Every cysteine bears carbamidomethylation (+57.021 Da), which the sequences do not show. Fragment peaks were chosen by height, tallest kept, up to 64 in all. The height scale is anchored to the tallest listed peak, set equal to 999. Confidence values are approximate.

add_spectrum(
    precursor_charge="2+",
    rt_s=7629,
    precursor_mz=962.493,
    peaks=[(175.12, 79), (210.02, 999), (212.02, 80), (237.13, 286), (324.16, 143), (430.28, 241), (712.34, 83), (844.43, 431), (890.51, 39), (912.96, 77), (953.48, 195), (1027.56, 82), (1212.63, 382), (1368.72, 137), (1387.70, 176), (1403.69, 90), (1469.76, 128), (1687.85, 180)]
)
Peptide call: VHSMTGVGQHFVVDAIAR (99%)
Molecular formula: C84H134N26O24S | Monoisotopic mass: 1922.9785 Da | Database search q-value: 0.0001 | Organism: Pseudomonas putida | Order not shown by the fragments: G6-V7, G8-Q9, F11-D14, A15-A17
Peak annotations: 175.12 is y1, 237.13 is b2, 324.16 is b3, 430.28 is y4, 712.34 is b7, 844.43 is y16 2+, 890.51 is y8, 912.96 is y17 2+, 953.48 is prec-H2O 2+, 1027.56 is y9, 1212.63 is y11, 1368.72 is y13, 1469.76 is y14, 1687.85 is y16

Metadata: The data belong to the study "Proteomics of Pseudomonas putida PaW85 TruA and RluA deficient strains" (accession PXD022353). Source species: Pseudomonas putida KT2440. Sample conditions: strain: PaW85 (KT2440 isogenic); material: whole cells; genotype: rluA deletion; medium: M9 glucose + casamino acids; time: mid-log phase. The peptides result from digestion with trypsin. Instrument | LTQ Orbitrap XL.